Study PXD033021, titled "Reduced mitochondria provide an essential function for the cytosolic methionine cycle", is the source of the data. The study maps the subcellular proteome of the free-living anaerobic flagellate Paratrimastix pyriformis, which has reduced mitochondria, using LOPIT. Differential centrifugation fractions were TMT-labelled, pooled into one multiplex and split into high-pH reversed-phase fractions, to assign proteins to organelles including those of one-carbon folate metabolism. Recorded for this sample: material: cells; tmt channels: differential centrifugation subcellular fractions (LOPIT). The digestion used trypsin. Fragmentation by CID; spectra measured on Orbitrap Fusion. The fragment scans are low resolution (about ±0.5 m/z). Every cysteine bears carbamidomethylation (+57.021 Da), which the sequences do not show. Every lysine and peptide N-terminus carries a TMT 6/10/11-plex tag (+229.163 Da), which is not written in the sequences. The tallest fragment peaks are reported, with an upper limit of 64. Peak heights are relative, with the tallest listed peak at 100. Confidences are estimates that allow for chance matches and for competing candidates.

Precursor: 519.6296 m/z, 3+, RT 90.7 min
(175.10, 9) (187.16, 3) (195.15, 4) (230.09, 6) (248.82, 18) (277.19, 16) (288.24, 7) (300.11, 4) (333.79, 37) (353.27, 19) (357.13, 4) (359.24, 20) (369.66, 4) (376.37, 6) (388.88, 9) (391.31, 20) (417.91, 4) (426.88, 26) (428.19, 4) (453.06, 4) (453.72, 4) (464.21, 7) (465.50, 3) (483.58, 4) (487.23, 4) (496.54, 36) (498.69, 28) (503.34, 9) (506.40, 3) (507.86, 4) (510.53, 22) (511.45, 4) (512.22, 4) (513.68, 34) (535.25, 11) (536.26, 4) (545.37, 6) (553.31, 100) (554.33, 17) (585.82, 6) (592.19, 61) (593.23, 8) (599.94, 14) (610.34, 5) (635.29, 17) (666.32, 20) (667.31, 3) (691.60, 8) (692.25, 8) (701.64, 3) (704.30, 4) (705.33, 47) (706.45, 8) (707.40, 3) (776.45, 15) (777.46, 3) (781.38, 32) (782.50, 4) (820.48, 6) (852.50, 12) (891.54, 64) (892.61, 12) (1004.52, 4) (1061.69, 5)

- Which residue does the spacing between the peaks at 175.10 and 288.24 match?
  Between the peaks lies a gap of 113.14, matching leucine or isoleucine (L/I), for which the residue mass is 113.08.

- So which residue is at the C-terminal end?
  Arginine, i.e. R.

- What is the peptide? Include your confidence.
  YAAGLADIGHAIR (confidence 0.99)

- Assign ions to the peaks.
  m/z 175.10: y1
m/z 248.82: y4^2
m/z 277.19: y5^2
m/z 288.24: y2
m/z 333.79: y6^2
m/z 353.27: b5^2
m/z 359.24: y3
m/z 388.88: b6^2 or y12^3
m/z 391.31: y7^2
m/z 426.88: y8^2
m/z 464.21: b2
m/z 513.68: p-H2O^3
m/z 535.25: b3
m/z 553.31: y5
m/z 554.33: y5+i
m/z 592.19: b4
m/z 593.23: b4+i
m/z 599.94: b10^2
m/z 635.29: b11^2
m/z 666.32: y6
m/z 667.31: y6+i
m/z 705.33: b5
m/z 706.45: b5+i
m/z 776.45: b6
m/z 777.46: b6+i
m/z 781.38: y7
m/z 782.50: y7+i
m/z 852.50: y8
m/z 891.54: b7
m/z 892.61: b7+i
m/z 1004.52: b8
m/z 1061.69: b9

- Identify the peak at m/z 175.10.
  At m/z 175.10 the ion is y1, which denotes the last residue (R), charge 1+.

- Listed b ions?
  b2, b3, b4, b5, b6, b7, b8, b9, b10 and b11.

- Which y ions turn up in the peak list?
  y1, y2, y3, y4, y5, y6, y7 and y8.